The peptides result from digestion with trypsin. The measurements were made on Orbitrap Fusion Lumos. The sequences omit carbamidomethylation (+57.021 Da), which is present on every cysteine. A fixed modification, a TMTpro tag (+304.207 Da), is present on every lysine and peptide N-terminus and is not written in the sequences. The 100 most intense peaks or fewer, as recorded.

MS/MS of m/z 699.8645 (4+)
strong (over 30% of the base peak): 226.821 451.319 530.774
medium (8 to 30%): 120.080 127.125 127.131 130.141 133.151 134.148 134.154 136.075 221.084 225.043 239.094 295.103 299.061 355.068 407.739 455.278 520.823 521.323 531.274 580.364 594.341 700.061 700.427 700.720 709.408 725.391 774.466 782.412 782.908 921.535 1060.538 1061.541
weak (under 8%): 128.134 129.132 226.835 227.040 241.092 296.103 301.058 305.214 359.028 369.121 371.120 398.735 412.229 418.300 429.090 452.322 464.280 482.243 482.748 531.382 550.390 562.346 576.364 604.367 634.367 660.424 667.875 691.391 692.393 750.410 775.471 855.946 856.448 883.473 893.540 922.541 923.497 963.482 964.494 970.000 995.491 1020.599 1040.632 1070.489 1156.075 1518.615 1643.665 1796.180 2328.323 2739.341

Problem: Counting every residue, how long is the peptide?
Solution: 18 amino acid residues.

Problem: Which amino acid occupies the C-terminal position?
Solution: K (lysine).

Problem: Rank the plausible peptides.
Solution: ALSHTLLM[Oxidation]FDNFYDVEEK (almost certain, 99%)

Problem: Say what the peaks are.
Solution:
120.080: F immonium
127.125: tag reporter
127.131: tag reporter
128.134: tag reporter
129.132: tag reporter
130.141: tag reporter
133.151: tag reporter
134.148: tag reporter
134.154: tag reporter
136.075: Y immonium
305.214: cleaved tag
398.735: b5-H2O^2
407.739: b5^2
451.319: y1
452.322: y1+i
455.278: b6-H2O^2
464.280: b6^2
520.823: b7^2
521.323: b7^2+i
562.346: y2-H2O
576.364: b3
580.364: y2
594.341: b8^2
667.875: b9^2
691.391: y3-H2O
692.393: y3-H2O+i
709.408: y3
725.391: b10^2
782.412: b11^2
782.908: b11^2+i
855.946: b12^2
856.448: b12^2+i
923.497: y5
1040.632: b7